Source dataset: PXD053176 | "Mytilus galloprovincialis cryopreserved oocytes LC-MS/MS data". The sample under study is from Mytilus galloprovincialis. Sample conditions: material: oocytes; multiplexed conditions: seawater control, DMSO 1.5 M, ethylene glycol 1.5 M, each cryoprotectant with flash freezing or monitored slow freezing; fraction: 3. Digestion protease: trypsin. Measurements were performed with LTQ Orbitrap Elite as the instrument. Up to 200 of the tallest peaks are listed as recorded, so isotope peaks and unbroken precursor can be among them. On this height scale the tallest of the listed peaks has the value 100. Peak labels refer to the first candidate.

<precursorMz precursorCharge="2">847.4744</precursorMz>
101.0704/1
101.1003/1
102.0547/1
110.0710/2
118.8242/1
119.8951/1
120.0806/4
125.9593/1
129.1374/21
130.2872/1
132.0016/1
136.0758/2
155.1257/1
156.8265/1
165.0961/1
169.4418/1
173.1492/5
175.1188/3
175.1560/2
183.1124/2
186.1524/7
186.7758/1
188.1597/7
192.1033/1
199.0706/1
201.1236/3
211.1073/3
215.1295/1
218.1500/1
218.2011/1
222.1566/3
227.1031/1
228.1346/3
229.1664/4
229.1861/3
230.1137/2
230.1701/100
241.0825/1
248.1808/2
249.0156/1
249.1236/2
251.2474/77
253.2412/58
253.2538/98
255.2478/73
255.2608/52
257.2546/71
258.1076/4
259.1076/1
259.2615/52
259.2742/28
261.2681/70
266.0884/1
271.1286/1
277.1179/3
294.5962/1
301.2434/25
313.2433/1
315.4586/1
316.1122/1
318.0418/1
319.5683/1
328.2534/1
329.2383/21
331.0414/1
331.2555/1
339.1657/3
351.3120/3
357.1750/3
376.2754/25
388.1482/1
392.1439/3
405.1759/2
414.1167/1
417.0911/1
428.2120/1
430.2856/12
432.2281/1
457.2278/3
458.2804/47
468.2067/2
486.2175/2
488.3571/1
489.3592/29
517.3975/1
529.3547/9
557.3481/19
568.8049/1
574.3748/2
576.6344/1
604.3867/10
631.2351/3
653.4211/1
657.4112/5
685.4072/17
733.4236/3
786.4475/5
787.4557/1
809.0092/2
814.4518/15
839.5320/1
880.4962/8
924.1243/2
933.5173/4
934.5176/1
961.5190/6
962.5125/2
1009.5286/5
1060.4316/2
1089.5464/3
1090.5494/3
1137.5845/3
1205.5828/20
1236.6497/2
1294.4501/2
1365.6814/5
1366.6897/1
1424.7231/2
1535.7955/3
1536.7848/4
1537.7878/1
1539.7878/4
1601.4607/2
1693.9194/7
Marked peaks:
376.2754 → y1 +K[+229.1629]
489.3592 → y2 +I
604.3867 → y3 +D
733.4236 → y4 +E
880.4962 → y5 +F
1009.5286 → y6 +E
329.2383 → b1 +[+229.1629]-V
458.2804 → b2 +E
557.3481 → b3 +V
685.4072 → b4 +Q
814.4518 → b5 +E
961.5190 → b6 +F
1205.5828 → b8 +ED
301.2434 → a1
430.2856 → a2
529.3547 → a3
657.4112 → a4
933.5173 → a6
339.1657 → internal-EVQ-H2O
357.1750 → internal-EVQ
392.1439 → internal-FED
405.1759 → internal-QEF
486.2175 → internal-EVQE
101.0704 → immonium Q
102.0547 → immonium E
120.0806 → immonium F
230.1701 → cleaved tag
129.1374 → reporter ion
934.5176 → a6 isotope
Candidate: [+229.1629]-VEVQEFEDIK[+229.1629], probability 99%
Molecular formula: C71[13C]8H126N14[15N]2O24
Calculated monoisotopic mass: 1692.9340 Da
Precursor mass error: +0.1 ppm
Matched intensity: 36%
Bonds covered: 9 of 9
Protein: Template-activating factor I (MGAL_10B048940, A0A8B6HGW7)